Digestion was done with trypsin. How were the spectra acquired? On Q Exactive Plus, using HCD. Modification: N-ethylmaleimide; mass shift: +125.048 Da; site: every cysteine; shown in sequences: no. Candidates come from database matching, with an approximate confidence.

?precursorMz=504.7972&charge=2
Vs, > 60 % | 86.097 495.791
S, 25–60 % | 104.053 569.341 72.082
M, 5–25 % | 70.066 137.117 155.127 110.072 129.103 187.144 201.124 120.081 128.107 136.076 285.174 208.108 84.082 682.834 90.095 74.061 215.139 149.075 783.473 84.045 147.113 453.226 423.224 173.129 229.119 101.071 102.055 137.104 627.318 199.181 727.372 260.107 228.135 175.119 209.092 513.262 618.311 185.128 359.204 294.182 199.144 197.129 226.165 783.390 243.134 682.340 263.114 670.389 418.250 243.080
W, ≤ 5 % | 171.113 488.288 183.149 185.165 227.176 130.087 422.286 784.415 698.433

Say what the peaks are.
y1 at 175.119, y3 at 359.204, y5 at 569.341, y5^2 at 285.174, y6 at 670.389, y7 at 783.473, y4-NH3^2 at 228.135, b2-H2O at 208.108, b2-NH3 at 209.092, b4-NH3 at 423.224, a1 at 101.071, precursor-H2O^2 at 495.791, immonium P at 70.066, immonium T at 74.061, immonium Q-NH3 at 84.045, immonium L/I at 86.097

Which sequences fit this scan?
  QPLTPLSPR	very high